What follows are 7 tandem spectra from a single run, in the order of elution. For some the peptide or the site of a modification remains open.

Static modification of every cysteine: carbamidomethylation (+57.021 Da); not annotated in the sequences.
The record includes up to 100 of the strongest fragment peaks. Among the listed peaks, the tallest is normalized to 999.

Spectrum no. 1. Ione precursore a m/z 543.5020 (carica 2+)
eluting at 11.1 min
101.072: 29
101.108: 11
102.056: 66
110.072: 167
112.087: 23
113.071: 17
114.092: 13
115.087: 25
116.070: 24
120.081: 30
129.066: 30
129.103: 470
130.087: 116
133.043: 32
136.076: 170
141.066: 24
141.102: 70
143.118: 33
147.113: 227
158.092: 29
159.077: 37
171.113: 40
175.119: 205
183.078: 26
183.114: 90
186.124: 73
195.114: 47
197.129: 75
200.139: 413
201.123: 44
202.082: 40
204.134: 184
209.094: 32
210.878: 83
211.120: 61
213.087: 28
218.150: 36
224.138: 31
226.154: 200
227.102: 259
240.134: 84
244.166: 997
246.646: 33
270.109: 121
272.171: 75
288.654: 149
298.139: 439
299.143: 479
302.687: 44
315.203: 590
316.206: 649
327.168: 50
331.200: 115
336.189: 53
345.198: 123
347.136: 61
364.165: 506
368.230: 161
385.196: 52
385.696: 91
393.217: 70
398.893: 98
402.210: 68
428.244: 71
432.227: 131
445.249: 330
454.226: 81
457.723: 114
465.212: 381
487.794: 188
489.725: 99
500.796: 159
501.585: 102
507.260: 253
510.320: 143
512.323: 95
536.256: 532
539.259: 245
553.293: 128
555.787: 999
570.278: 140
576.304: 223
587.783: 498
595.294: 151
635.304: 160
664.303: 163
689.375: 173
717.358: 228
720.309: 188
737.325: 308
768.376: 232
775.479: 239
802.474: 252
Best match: no reliable match
Measured neutral mass: 1084.989 Da

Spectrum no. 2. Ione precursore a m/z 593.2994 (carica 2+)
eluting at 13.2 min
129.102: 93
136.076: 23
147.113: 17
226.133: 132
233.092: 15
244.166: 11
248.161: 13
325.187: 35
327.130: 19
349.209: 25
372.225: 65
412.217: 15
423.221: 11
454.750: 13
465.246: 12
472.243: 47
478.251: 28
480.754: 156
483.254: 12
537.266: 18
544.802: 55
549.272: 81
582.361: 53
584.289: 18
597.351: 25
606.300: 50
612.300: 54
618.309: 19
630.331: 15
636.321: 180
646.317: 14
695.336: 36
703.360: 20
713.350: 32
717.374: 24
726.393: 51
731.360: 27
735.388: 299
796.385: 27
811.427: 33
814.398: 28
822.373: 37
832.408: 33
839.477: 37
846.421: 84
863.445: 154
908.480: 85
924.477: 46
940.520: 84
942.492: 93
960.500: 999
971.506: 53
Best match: YNPNDPLPQK
Reliability: 80%
Measured neutral mass: 1184.584 Da
Marked peaks:
129.102	y1-H2O
136.076	Imm-Y
147.113	y1
372.225	y3
454.750	y8++
582.361	y5
584.289	precursor-H2O++
811.427	y7
908.480	y8

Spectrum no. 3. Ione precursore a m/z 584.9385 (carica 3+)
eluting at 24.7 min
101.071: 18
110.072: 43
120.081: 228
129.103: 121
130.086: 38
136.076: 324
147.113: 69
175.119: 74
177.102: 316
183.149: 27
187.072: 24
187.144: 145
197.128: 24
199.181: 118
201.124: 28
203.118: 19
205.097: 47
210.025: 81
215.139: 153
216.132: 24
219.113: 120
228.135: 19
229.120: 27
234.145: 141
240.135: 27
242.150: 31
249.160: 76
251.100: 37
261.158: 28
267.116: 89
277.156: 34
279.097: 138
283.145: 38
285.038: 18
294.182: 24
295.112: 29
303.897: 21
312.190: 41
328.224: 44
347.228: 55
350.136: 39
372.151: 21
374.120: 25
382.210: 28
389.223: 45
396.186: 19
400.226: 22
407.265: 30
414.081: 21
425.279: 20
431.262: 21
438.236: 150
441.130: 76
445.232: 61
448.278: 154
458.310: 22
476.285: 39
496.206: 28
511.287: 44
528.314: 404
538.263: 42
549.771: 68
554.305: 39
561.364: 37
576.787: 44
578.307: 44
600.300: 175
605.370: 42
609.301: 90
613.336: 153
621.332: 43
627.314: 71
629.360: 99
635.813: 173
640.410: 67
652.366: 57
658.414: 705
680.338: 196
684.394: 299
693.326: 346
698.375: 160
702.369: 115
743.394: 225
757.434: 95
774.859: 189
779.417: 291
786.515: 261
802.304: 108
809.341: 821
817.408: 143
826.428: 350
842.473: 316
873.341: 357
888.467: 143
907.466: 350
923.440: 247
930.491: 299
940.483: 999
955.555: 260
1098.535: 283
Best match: not identified
Measured neutral mass: 1751.794 Da

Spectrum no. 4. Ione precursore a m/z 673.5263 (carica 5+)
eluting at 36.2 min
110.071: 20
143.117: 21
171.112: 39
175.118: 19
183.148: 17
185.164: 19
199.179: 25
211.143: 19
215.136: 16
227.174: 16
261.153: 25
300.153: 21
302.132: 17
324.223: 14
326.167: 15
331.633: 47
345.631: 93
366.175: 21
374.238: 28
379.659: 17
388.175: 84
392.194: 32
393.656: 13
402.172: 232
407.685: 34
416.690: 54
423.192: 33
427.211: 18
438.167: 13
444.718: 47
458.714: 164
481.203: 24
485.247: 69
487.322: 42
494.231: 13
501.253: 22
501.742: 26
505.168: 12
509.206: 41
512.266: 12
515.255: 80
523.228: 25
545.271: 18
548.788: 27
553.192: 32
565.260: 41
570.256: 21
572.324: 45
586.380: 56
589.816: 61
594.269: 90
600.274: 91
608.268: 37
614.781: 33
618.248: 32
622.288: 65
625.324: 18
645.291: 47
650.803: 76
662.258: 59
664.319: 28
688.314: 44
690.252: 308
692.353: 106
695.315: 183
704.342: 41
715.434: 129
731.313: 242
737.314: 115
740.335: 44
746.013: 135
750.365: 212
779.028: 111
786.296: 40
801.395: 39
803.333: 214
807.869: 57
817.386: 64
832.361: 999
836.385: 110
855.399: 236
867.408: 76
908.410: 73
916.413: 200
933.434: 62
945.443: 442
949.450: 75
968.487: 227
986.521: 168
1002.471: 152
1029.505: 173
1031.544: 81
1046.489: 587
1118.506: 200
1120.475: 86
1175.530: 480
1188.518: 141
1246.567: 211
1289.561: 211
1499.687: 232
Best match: ANHDDHLIIVGDAAGHIDPLTGEGIHTAMMGGK
Reliability: 99%
Measured neutral mass: 3362.595 Da
Marked peaks:
110.071	Imm-H
261.153	y3
300.153	int. EGI
326.167	int. IDP
345.631	b6++
366.175	int. DHL
392.194	y4
393.656	b7-NH3++
402.172	b7++
407.685	y8-H2O++
416.690	y8++
423.192	int. GHID
438.167	b4
458.714	b8++
481.203	int. DDHL
501.742	y10++
515.255	b9++
523.228	y5
553.192	b5
594.269	y6
622.288	b18+++
645.291	y13++
650.803	b12++
662.258	a6
690.252	b6
692.353	b20+++
695.315	y7
746.013	y23+++
750.365	b15++
779.028	y24+++
786.296	b7-NH3
803.333	b7
807.869	y16++
832.361	y8
855.399	y17-H2O++
916.413	b8
945.443	y9
1002.471	y10
1029.505	b9
1118.506	y23++
1188.518	y12
1289.561	y13
1499.687	b15

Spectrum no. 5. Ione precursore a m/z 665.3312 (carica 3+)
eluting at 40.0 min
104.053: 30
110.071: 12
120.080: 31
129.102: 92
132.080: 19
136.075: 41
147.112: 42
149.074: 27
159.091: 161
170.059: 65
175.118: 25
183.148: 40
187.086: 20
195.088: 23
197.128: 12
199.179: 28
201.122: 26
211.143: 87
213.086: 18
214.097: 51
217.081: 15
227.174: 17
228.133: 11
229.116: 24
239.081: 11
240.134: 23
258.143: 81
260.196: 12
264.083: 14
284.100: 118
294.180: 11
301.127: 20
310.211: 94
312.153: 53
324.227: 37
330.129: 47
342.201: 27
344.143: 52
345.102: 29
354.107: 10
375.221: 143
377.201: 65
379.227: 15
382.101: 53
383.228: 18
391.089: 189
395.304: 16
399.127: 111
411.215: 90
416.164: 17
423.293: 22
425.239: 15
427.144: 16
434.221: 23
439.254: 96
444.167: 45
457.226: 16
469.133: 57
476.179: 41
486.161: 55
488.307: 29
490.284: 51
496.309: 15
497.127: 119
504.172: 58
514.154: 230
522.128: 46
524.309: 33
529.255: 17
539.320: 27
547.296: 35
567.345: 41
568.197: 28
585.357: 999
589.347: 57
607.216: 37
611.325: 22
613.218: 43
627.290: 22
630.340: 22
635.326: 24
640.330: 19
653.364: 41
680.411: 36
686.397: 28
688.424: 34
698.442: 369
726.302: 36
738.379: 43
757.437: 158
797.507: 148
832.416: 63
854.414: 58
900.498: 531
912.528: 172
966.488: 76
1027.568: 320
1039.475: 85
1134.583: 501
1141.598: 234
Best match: unknown
Measured neutral mass: 1992.972 Da

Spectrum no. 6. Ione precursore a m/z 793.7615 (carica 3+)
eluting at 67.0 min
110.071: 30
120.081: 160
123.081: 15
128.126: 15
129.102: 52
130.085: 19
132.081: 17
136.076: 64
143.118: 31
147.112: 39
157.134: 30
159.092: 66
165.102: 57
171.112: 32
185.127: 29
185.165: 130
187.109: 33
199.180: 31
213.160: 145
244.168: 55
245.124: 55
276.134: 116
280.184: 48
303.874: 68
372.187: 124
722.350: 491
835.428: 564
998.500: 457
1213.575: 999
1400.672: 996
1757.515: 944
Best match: VLASNVVALLWNTYISYTSHK
Reliability: 90%
Measured neutral mass: 2378.263 Da
Marked peaks:
110.071	Imm-H
129.102	y1-H2O
130.085	y1-NH3
136.076	Imm-Y
143.118	int. VA-CO
147.112	y1
157.134	int. LA-CO
159.092	Imm-W
171.112	int. VA
185.127	int. LA
185.165	a2
213.160	b2
372.187	int. ASNV
722.350	y6
835.428	y7
998.500	y8
1213.575	y10

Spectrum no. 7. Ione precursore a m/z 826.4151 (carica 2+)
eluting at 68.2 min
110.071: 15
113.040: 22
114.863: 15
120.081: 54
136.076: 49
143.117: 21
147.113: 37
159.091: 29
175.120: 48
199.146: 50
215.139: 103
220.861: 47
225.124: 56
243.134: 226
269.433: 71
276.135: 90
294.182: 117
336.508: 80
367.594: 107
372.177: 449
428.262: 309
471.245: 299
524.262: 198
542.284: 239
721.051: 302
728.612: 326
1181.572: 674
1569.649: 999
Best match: no confident match
Measured neutral mass: 1650.816 Da

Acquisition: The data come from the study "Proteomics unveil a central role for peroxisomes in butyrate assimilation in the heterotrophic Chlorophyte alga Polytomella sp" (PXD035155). Species of origin: Polytomella sp. SAG 198.80. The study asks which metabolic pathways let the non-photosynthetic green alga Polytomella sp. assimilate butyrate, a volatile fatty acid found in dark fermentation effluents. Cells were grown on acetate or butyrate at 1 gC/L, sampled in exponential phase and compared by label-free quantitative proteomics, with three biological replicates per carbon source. The sample: strain: SAG 198.80; material: cells; medium: HAP medium with acetate (1 gC/L); time: exponential growth phase. Digest: trypsin. The mass spectrometer used for acquisition was Q Exactive HF.